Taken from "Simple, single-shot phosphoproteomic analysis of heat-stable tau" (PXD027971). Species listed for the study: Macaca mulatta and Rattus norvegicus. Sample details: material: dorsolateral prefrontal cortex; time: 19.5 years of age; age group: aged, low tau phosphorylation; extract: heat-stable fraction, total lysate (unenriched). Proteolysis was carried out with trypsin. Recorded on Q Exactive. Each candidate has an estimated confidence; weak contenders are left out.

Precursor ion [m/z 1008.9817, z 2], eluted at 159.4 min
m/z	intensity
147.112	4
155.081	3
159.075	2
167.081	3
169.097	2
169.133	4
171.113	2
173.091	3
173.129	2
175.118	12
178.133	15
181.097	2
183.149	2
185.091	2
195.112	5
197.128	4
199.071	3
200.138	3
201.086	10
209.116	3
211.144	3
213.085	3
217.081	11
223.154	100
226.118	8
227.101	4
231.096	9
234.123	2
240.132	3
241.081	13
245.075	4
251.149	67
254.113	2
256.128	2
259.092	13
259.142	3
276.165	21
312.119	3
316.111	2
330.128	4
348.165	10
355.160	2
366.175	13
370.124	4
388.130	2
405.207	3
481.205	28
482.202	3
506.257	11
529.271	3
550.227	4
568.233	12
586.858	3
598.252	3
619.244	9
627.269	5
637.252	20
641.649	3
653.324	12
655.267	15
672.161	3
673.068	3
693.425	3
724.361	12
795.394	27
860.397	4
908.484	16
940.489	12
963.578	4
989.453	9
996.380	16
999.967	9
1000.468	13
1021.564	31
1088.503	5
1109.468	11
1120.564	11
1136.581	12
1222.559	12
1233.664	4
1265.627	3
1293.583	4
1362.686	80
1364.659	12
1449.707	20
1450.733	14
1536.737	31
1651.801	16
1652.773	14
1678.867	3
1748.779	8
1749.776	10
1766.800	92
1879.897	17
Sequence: HIDDSSPEDLIAAFTETR, 99%
Modifications: none; Monoisotopic mass: 2015.9436 Da; Bond coverage: 17 of 17; Precursor neutral mass: 2015.949 Da; Order taken from the database: none
Annotated peaks: 175.118 y(1), 276.165 y(2), 405.207 y(3), 506.257 y(4), 653.324 y(5), 724.361 y(6), 795.394 y(7), 908.484 y(8), 1021.564 y(9), 1136.581 y(10), 1265.627 y(11), 1362.686 y(12), 1449.707 y(13), 1536.737 y(14), 1651.801 y(15), 1766.800 y(16), 1879.897 y(17), 251.149 b(2), 366.175 b(3), 481.205 b(4), 568.233 b(5), 655.267 b(6), 996.380 b(9), 1109.468 b(10), 1222.559 b(11), 1293.583 b(12), 259.142 y(2)-17, 1748.779 y(16)-18, 1749.776 y(16)-17, 348.165 b(3)-18, 550.227 b(5)-18, 637.252 b(6)-18, 223.154 a(2), 627.269 a(6), 999.967 precursor-18^2+, 1000.468 precursor-17^2+, 167.081 internal SP-18, 185.091 internal SP, 213.085 internal TE-18, 217.081 internal ED-28, 227.101 internal PE, 231.096 internal TE, 245.075 internal ED